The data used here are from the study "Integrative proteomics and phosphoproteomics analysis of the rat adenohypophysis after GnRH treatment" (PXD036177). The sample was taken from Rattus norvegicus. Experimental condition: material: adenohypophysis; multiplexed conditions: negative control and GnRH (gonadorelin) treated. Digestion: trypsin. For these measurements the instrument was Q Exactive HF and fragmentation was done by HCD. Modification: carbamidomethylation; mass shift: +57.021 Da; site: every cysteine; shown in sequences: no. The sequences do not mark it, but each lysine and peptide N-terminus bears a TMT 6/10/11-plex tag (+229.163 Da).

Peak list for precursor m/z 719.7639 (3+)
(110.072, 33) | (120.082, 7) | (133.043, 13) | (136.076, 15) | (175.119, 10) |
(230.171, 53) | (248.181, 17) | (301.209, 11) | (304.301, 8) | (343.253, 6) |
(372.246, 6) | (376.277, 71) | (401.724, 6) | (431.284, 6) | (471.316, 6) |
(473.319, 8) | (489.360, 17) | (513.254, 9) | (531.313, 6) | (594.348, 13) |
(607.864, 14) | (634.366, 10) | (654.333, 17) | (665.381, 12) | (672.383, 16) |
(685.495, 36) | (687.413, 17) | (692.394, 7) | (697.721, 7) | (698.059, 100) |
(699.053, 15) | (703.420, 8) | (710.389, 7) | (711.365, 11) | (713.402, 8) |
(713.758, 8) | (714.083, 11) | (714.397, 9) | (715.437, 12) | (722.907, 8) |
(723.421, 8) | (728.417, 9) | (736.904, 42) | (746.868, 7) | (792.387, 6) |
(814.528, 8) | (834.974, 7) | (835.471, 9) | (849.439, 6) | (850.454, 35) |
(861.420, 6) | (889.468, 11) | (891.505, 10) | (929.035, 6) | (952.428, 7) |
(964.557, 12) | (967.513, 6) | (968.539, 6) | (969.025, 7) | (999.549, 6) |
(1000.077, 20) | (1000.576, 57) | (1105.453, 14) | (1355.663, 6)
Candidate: AAVQEKEEEPVIK
Chance of being right: 0.99
Modified residues: only the fixed ones
Chemical formula: C88[13C]12H168N19[15N]3O29
Matched intensity: 33%
Bonds covered: 9 of 12
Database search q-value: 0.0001
Order taken from the database: Q4-E5, K6-E7, P10-V11
Peak labels:
(110.072, 33) [none] | (120.082, 7) [none] | (133.043, 13) [none] | (136.076, 15) [none] | (175.119, 10) [none] |
(230.171, 53) [whole tag] | (248.181, 17) [none] | (301.209, 11) [b_1] | (304.301, 8) [none] | (343.253, 6) [none] |
(372.246, 6) [b_2] | (376.277, 71) [y_1] | (401.724, 6) [none] | (431.284, 6) [none] | (471.316, 6) [b_3] |
(473.319, 8) [none] | (489.360, 17) [y_2] | (513.254, 9) [none] | (531.313, 6) [none] | (594.348, 13) [none] |
(607.864, 14) [b_7^2] | (634.366, 10) [none] | (654.333, 17) [none] | (665.381, 12) [none] | (672.383, 16) [b_8^2] |
(685.495, 36) [none] | (687.413, 17) [none] | (692.394, 7) [none] | (697.721, 7) [none] | (698.059, 100) [none] |
(699.053, 15) [none] | (703.420, 8) [none] | (710.389, 7) [none] | (711.365, 11) [none] | (713.402, 8) [none] |
(713.758, 8) [precursor-18^3] | (714.083, 11) [precursor-17^3] | (714.397, 9) [none] | (715.437, 12) [y_8^2] | (722.907, 8) [none] |
(723.421, 8) [none] | (728.417, 9) [b_5] | (736.904, 42) [b_9^2] | (746.868, 7) [none] | (792.387, 6) [none] |
(814.528, 8) [y_5] | (834.974, 7) [b_11^2] | (835.471, 9) [y_10-17^2] | (849.439, 6) [none] | (850.454, 35) [none] |
(861.420, 6) [none] | (889.468, 11) [none] | (891.505, 10) [b_12^2] | (929.035, 6) [y_12^2] | (952.428, 7) [none] |
(964.557, 12) [none] | (967.513, 6) [none] | (968.539, 6) [none] | (969.025, 7) [none] | (999.549, 6) [none] |
(1000.077, 20) [none] | (1000.576, 57) [none] | (1105.453, 14) [none] | (1355.663, 6) [none]